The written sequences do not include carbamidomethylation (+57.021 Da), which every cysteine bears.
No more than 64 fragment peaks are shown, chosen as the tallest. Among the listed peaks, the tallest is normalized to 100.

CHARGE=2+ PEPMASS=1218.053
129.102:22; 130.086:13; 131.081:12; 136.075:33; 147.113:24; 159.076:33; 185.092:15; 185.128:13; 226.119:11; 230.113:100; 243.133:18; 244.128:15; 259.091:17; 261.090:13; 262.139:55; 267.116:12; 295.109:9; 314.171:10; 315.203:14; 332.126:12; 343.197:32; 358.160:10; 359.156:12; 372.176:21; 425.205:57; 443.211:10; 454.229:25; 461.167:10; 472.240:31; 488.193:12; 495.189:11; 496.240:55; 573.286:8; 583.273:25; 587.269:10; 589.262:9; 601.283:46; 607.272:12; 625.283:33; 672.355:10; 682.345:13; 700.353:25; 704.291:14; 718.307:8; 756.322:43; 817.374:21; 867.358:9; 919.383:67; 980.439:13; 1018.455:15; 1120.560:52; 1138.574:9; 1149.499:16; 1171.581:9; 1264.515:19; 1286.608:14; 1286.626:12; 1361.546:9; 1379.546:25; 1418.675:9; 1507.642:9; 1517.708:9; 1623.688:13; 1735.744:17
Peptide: SAALEEVLDKDDMVYMEAYDK
Estimated probability: 0.99
Theoretical neutral mass: 2434.0920 Da
Share of listed intensity explained: 83%
Cleavages seen: 18 of 20
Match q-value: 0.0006
Stretches of unproven order: S1-A2, L8-D9
Fragment assignments:
129.102:22 y_1-H2O; 130.086:13 y_1-NH3; 131.081:12 a_2; 136.075:33 Y immonium; 147.113:24 y_1; 159.076:33 b_2; 185.092:15 unassigned; 185.128:13 int AL; 226.119:11 unassigned; 230.113:100 b_3; 243.133:18 int LE; 244.128:15 y_2-H2O; 259.091:17 int EE; 261.090:13 int ME; 262.139:55 y_2; 267.116:12 int YM-CO; 295.109:9 int YM; 314.171:10 int ALE; 315.203:14 a_4; 332.126:12 int MEA; 343.197:32 b_4; 358.160:10 int EEV; 359.156:12 int DKD; 372.176:21 int LEE; 425.205:57 y_3; 443.211:10 int ALEE; 454.229:25 b_5-H2O; 461.167:10 int DDMV; 472.240:31 b_5; 488.193:12 unassigned; 495.189:11 int YMEA; 496.240:55 y_4; 573.286:8 a_6; 583.273:25 b_6-H2O; 587.269:10 unassigned; 589.262:9 unassigned; 601.283:46 b_6; 607.272:12 y_5-H2O; 625.283:33 y_5; 672.355:10 a_7; 682.345:13 b_7-H2O; 700.353:25 b_7; 704.291:14 unassigned; 718.307:8 unassigned; 756.322:43 y_6; 817.374:21 unassigned; 867.358:9 unassigned; 919.383:67 y_7; 980.439:13 unassigned; 1018.455:15 y_8; 1120.560:52 unassigned; 1138.574:9 unassigned; 1149.499:16 y_9; 1171.581:9 b_11; 1264.515:19 y_10; 1286.608:14 b_12; 1286.626:12 unassigned; 1361.546:9 y_11-H2O; 1379.546:25 y_11; 1418.675:9 unassigned; 1507.642:9 y_12; 1517.708:9 unassigned; 1623.688:13 unassigned; 1735.744:17 y_14

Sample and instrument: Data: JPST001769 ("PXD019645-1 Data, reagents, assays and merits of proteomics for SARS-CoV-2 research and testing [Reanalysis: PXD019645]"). Cell line proteomes, likely fractionated for deep coverage and in part stable isotope labelled; LC-MS/MS on Orbitrap Fusion Lumos; reprocessed with MaxQuant. The peptides result from digestion with trypsin. The data come from Orbitrap Fusion Lumos.